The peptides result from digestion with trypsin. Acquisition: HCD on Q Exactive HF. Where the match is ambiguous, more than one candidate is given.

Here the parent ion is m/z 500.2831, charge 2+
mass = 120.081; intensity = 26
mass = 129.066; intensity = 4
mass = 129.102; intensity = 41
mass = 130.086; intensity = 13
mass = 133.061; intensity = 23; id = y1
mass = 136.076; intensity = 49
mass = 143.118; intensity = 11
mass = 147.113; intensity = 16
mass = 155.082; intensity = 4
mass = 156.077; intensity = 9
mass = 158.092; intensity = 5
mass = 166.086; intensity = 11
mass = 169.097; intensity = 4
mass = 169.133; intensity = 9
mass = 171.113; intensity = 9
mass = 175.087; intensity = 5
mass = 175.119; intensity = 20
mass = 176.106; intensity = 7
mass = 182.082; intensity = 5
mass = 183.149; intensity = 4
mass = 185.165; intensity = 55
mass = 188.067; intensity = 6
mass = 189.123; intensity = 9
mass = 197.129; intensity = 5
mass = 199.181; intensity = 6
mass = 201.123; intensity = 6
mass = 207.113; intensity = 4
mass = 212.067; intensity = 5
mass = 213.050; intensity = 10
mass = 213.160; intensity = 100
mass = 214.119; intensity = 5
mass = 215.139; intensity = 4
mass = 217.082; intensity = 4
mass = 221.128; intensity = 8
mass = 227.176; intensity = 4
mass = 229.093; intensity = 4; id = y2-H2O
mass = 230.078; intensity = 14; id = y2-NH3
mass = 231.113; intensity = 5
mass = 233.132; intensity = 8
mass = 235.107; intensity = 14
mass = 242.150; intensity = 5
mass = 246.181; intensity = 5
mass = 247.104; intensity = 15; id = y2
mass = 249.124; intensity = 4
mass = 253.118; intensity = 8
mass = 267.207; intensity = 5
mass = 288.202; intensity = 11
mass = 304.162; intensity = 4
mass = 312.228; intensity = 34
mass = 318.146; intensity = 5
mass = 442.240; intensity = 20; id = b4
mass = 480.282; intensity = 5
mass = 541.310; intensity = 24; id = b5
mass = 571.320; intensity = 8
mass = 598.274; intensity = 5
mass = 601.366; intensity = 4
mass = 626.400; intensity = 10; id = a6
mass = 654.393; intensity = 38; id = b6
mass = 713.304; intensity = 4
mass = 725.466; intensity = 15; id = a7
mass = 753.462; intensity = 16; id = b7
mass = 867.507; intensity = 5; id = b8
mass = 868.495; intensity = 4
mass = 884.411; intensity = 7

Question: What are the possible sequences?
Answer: GRLDVLVNN (confidence 0.99)

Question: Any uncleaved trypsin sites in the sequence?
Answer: Yes: after R2 (1 in all).